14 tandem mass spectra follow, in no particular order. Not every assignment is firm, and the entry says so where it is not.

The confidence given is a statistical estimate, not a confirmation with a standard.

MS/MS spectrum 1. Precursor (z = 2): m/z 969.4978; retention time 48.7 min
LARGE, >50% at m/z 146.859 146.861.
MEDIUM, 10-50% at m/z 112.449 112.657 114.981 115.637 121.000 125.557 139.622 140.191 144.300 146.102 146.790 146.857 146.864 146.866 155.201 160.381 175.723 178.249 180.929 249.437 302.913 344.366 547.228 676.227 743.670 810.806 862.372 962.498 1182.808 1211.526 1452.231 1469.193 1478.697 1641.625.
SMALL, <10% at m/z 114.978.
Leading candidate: no reliable match

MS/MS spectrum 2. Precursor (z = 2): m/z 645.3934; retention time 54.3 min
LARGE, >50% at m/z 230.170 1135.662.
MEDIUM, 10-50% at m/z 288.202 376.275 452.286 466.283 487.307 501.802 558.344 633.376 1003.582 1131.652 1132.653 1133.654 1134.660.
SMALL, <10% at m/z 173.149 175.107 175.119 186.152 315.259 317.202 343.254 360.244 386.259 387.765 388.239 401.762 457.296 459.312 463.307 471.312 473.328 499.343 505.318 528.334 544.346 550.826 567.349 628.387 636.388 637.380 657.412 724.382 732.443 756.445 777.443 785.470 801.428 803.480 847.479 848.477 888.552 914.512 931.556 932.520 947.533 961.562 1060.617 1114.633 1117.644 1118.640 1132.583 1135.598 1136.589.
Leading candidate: [TMT6plex]-GTVAVQEK[TMT6plex]
Probability correct: 0.95
Molecular formula: C51[13C]8H102N12[15N]2O17
Precursor error: -2.6 ppm
Protein match: Protein NEDD1 (NEDD1, Q8NHV4)
Ion assignments: y1 = 376.275, y2 = 505.318, y3 = 633.376, y4 = 732.443, y5 = 803.480, b2 = 388.239, b3 = 487.307, b4 = 558.344, b5 = 657.412, b6 = 785.470, b7 = 914.512, a2 = 360.244, a3 = 459.312, parent-H2O^2 = 636.388, tag ion = 230.170

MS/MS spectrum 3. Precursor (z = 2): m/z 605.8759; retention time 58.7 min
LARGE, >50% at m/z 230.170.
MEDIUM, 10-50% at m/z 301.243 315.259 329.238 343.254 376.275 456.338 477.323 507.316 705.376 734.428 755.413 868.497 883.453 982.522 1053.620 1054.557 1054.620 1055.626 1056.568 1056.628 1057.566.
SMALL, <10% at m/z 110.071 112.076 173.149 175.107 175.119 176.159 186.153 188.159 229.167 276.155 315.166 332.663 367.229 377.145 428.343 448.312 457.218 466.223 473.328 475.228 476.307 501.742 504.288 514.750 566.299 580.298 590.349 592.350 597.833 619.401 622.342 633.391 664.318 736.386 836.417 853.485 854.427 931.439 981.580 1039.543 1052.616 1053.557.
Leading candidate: no reliable match

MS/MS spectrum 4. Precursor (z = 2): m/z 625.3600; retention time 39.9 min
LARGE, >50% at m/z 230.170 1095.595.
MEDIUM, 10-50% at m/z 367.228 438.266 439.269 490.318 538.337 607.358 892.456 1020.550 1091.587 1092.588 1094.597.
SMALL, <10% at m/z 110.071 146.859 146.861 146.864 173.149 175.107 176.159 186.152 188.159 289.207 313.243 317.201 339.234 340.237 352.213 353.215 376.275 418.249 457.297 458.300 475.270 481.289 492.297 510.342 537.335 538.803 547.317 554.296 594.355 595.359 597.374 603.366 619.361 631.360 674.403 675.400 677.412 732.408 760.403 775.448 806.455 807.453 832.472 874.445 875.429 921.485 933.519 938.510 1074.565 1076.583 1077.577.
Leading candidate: [TMT6plex]-STENVNK[TMT6plex]
Probability correct: 0.90
Molecular formula: C47[13C]8H94N12[15N]2O18
Precursor error: -2.0 ppm
Protein match: Rho GTPase-activating protein 12 (ARHGAP12, Q8IWW6)
Ion assignments: y1 = 376.275, y2 = 490.318, y5 = 832.472, y6 = 933.519, b1 = 317.201, b2 = 418.249, b5 = 760.403, b6 = 874.445, a1 = 289.207, a5 = 732.408, tag ion = 230.170

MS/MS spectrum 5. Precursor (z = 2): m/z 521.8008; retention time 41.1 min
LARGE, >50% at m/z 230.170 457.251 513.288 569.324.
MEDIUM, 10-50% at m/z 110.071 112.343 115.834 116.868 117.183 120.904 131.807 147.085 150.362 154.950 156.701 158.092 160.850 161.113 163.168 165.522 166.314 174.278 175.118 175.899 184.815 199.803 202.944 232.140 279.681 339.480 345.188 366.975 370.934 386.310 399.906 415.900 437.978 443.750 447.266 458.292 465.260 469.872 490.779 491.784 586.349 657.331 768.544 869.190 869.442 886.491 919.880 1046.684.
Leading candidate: [TMT6plex]-RAEPQGR
Probability correct: 0.80
Could also be: other - 0.20
Ion assignments: y1 = 175.118, y2 = 232.140, y4 = 457.251, y6 = 657.331, b3 = 586.349, y1-NH3 = 158.092, b3-NH3 = 569.324, parent-NH3^2 = 513.288, tag ion = 230.170

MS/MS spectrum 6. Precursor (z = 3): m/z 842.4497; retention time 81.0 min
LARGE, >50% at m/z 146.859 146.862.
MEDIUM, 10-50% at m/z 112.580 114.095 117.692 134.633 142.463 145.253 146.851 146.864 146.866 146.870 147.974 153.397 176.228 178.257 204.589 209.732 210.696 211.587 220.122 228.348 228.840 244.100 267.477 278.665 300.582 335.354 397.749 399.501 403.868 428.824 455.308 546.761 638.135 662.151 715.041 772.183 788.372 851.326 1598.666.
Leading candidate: unknown

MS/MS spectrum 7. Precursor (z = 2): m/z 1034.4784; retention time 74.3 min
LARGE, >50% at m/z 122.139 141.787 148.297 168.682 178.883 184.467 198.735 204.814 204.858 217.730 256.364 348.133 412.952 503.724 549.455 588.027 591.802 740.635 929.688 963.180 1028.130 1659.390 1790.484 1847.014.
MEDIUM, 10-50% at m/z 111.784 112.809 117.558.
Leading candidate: not identified

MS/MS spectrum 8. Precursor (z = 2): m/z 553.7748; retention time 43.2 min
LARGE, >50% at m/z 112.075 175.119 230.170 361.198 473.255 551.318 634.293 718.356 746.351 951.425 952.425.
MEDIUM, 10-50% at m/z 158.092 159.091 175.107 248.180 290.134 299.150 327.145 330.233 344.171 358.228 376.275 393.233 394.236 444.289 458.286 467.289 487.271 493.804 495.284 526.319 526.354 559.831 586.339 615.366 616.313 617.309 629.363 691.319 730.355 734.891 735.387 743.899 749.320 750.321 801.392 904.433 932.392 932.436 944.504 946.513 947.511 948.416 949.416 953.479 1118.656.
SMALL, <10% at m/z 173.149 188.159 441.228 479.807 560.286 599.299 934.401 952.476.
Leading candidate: [TMT6plex]-QDSGEWR
Probability correct: 0.90
Molecular formula: C44[13C]4H72N13[15N]O16
Precursor error: -0.4 ppm
Protein match: Phosphopentomutase (PGM2, Q96G03)
Ion assignments: y1 = 175.119, y2 = 361.198, y5 = 634.293, y6 = 749.320, b1 = 358.228, b2 = 473.255, b3 = 560.286, b4 = 617.309, b5 = 746.351, b6 = 932.436, y1-NH3 = 158.092, y2-NH3 = 344.171, b4-H2O = 599.299, a1 = 330.233, a5 = 718.356, a6 = 904.433, immonium W = 159.091, tag ion = 230.170

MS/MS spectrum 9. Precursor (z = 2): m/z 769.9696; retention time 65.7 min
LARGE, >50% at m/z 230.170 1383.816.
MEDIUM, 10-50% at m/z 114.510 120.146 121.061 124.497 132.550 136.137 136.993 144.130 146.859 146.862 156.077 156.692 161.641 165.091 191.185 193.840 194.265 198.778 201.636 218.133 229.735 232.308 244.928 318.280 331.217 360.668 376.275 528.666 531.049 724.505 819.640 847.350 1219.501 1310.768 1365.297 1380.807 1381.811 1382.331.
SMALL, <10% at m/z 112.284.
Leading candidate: no confident match

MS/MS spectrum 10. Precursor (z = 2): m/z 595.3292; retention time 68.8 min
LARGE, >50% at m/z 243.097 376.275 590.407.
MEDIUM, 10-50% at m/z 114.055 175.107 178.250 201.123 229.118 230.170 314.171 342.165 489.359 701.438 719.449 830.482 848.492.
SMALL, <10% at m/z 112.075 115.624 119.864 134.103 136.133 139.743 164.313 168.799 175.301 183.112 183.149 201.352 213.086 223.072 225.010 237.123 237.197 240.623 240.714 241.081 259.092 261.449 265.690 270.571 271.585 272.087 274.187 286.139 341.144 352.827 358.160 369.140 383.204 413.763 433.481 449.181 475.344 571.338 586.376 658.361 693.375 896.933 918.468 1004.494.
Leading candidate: [Acetyl]-AEVEETLK[TMT6plex]
Probability correct: 0.95
Molecular formula: C49[13C]4H89N10[15N]O19
Precursor error: -0.2 ppm
Ion assignments: y1 = 376.275, y2 = 489.359, y3 = 590.407, y4 = 719.449, y5 = 848.492, b1 = 114.055, b2 = 243.097, b3 = 342.165, y4-H2O = 701.438, y5-H2O = 830.482, a3 = 314.171, int(EV-CO) = 201.123, int(EV) = 229.118, int(EE-H2O) = 241.081, int(EE) = 259.092, int(EVE) = 358.160, tag ion = 230.170

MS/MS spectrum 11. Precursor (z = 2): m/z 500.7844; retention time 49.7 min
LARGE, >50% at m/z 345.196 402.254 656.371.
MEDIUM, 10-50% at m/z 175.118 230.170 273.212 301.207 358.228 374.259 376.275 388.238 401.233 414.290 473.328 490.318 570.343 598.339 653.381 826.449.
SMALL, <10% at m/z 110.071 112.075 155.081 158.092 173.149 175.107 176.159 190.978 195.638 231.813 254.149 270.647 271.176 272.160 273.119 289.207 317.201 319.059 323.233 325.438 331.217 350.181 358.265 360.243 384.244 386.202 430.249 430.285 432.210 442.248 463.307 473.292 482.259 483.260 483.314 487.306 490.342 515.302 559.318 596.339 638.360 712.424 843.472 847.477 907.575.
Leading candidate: [TMT6plex]-AEPEGLR
Probability correct: 0.55
Could also be: [TMT6plex]-AEEPGLR - 0.15; [TMT6plex]-DPGVLDR - 0.10; other - 0.20
Ion assignments for the first candidate: y1 = 175.118, b1 = 301.207, b2 = 430.249, b6 = 826.449, y1-NH3 = 158.092, y2-NH3 = 271.176, a1 = 273.212, a2 = 402.254, tag ion = 230.170

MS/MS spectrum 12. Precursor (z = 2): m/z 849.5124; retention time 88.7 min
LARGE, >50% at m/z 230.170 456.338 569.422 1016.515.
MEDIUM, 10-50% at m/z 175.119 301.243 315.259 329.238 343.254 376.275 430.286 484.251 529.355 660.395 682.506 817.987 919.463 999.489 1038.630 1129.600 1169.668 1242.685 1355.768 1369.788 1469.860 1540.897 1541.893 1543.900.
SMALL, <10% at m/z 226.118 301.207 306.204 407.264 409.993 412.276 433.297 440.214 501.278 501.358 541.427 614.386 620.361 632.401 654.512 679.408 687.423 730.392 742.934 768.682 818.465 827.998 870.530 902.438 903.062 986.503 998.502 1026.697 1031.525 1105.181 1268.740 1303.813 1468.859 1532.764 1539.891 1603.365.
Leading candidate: [TMT6plex]-VTVMPLLTLPQTR
Probability correct: 0.98
Molecular formula: C74[13C]4H137N18[15N]O20S
Precursor error: -0.6 ppm
Protein match: Lymphocyte transmembrane adapter 1 (LAX1, Q8IWV1)
Ion assignments: y1 = 175.119, y4 = 501.278, y9 = 1038.630, y10 = 1169.668, y11 = 1268.740, y12 = 1369.788, b1 = 329.238, b2 = 430.286, b3 = 529.355, b4 = 660.395, b6 = 870.530, y4-NH3 = 484.251, b2-H2O = 412.276, a1 = 301.243, a3 = 501.358, a4 = 632.401, tag ion = 230.170
Another precursor seems to contribute: [TMT6plex]-LLLLPPPSASSAFR, 2+, precursor 849.51. Ions: b2 = 456.338, b3 = 569.422, b4 = 682.506, y9 = 919.463, y10 = 1016.515, y11 = 1129.600, y12 = 1242.685, y13 = 1355.768

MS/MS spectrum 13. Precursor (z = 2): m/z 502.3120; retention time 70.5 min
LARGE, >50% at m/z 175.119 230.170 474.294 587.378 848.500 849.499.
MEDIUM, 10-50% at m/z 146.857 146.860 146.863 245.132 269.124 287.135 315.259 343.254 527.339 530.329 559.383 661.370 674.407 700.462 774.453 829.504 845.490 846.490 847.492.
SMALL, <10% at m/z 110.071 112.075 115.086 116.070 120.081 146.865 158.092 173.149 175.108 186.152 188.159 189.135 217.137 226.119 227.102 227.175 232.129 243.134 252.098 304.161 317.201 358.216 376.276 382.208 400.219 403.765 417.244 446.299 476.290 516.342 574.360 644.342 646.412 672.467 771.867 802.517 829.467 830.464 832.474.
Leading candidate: no confident match

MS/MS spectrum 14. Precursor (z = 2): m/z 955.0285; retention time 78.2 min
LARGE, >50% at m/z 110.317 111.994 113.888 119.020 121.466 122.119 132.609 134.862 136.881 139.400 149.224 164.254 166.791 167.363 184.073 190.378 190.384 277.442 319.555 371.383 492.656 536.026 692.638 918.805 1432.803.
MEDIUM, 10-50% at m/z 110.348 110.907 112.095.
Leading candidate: no confident match

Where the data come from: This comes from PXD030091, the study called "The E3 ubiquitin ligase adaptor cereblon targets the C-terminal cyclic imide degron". The study covers Homo sapiens and Bos taurus. Sample details: strain: MM.1S; material: cells. The digesting enzyme was trypsin. Instrument: Orbitrap Fusion Lumos; fragmentation: HCD.